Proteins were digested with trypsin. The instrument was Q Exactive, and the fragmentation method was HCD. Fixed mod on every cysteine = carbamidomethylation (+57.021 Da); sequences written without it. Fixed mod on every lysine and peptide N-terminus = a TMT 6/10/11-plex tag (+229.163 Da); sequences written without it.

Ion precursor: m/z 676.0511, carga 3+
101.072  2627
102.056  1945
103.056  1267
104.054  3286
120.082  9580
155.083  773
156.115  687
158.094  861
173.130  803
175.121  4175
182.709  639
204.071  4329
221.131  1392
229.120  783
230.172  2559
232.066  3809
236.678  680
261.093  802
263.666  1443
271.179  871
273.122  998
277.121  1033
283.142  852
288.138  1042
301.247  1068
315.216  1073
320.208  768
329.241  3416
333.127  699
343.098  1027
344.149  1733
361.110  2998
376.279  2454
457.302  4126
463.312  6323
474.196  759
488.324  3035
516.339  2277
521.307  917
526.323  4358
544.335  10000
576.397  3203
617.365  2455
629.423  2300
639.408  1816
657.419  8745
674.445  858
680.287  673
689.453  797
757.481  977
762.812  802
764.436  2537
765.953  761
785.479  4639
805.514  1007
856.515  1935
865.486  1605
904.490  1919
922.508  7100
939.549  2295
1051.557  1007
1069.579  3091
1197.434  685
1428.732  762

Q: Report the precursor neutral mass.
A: Taking the proton mass 1.00728 off the m/z and then multiplying by 3 gives 2025.131 Da.

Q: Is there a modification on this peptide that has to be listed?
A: None to report.

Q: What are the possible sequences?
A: VQSLQATFGTFESLLR (near certain)

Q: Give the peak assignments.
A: Imm-Q = 101.07, Imm-E = 102.06, Imm-F = 120.08, y1-NH3 = 158.09, y1 = 175.12, whole tag = 230.17, y2-NH3 = 271.18, int FE = 277.12, a1 = 301.25, b1 = 329.24, b2 = 457.30, y4 = 488.32, a3 = 516.34, b3-H2O = 526.32, b3 = 544.34, y5 = 617.37, a4 = 629.42, b4-H2O = 639.41, b4 = 657.42, a5 = 757.48, y6 = 764.44, b5 = 785.48, b6 = 856.52, y7 = 865.49, y8-H2O = 904.49, y8 = 922.51, b7-H2O = 939.55, y9-H2O = 1051.56, y9 = 1069.58

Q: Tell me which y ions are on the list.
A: y1, y4, y5, y6, y7, y8 and y9.

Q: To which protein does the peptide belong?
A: Cytoskeleton-associated protein 4 (Ckap4, Q8BMK4, Mus musculus), residues 141 to 156.

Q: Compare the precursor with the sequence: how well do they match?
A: The calculated m/z equals 676.0439; accordingly, the error equals +10.7 ppm.

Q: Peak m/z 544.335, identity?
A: You are looking at b3 at m/z 544.335, which corresponds to the first 3 residues (VQS), charge 1+.